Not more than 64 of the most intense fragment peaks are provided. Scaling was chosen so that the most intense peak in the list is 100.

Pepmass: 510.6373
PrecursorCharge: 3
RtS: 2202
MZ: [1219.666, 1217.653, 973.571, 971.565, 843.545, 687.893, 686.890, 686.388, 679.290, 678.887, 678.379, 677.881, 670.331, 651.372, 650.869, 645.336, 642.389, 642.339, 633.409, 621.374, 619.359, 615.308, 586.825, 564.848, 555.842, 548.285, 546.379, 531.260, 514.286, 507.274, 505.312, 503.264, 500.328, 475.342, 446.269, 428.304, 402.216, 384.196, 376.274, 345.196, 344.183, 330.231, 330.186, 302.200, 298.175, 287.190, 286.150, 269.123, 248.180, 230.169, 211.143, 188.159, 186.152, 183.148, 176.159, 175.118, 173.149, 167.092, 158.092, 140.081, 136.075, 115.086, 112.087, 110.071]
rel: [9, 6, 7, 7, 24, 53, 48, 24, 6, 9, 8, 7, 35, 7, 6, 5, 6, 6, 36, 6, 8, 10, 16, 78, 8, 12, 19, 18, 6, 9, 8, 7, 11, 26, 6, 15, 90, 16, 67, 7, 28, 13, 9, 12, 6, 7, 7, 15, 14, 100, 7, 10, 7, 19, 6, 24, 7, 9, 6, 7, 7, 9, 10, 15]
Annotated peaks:
mz,ion
112.087,immonium R-NH3
183.148,int PL-CO
211.143,int PL
230.169,tag ion
286.150,int ER
287.190,b1
298.175,int PLS
344.183,b4 2+
376.274,y1
384.196,b5-NH3 2+
402.216,b2
475.342,y2
500.328,y7 2+
503.264,a3
531.260,b3
546.379,y3
555.842,y8-H2O 2+
564.848,y8 2+
633.409,y4
670.331,b4-NH3
843.545,y6
Sequence: (tmt)-GDERPLSAVK(tmt)
Assignment confidence: 0.99
Alternatives: none
Formula: C61[13C]8H118N16[15N]2O20
Calculated monoisotopic mass: 1528.8979 Da
Precursor error: -5.1 ppm
Intensity explained: 56%
Bond coverage: 8 of 9
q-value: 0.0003
From protein: Bromodomain-containing protein 8 (Brd8, Q8R3B7)
Observed mass: 1528.890 Da

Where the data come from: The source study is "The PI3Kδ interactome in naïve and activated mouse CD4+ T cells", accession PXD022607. Species sampled: Mus musculus. The sample: material: CD4+ T cell blasts; extract: streptavidin affinity purification; mixed: p110δ-AviTag vs control pull-down, unstimulated vs TCR-stimulated. Digestion enzyme: trypsin. MS2 spectra: HCD, acquired on Q Exactive Plus.